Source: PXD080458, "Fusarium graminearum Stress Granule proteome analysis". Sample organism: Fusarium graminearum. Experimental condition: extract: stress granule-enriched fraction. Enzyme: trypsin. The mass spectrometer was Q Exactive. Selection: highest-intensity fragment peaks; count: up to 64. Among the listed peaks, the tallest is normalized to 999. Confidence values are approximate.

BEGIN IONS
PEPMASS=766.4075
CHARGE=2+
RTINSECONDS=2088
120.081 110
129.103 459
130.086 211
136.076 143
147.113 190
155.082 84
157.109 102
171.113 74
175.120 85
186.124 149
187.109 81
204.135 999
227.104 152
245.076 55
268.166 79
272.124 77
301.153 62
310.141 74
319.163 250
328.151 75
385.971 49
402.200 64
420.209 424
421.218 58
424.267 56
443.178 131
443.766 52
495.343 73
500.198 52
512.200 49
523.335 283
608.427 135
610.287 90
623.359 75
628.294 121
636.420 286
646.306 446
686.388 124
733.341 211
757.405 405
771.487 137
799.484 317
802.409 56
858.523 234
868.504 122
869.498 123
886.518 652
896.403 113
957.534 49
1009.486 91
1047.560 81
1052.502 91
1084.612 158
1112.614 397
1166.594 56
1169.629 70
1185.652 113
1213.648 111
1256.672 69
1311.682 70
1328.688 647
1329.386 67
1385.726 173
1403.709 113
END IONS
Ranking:
1. RGPLVIYSPETDGK	99%
Calculated mass: 1530.8042 Da | Observed mass: 1530.800 Da | Order taken from the database: R1-L4, P9-E10
Assignments:
y1-H2O 129.103
y1-NH3 130.086
immonium Y 136.076
y1 147.113
int. GP 155.082
y2-H2O 186.124
y2-NH3 187.109
y2 204.135
int. PE 227.104
int. GPL 268.166
y3-H2O 301.153
int. PET-H2O 310.141
y3 319.163
int. PET 328.151
y4-H2O 402.200
y4 420.209
b4 424.267
int. PETD 443.178
b8(2+) 443.766
a5 495.343
int. PETDG 500.198
b5 523.335
a6 608.427
y6-H2O 628.294
b6 636.420
y6 646.306
y7 733.341
parent-H2O(2+) 757.405
a7 771.487
b7 799.484
a8 858.523
b8-H2O 868.504
b8-NH3 869.498
b8 886.518
y8 896.403
y9 1009.486
a10 1084.612
b10 1112.614
b12 1328.688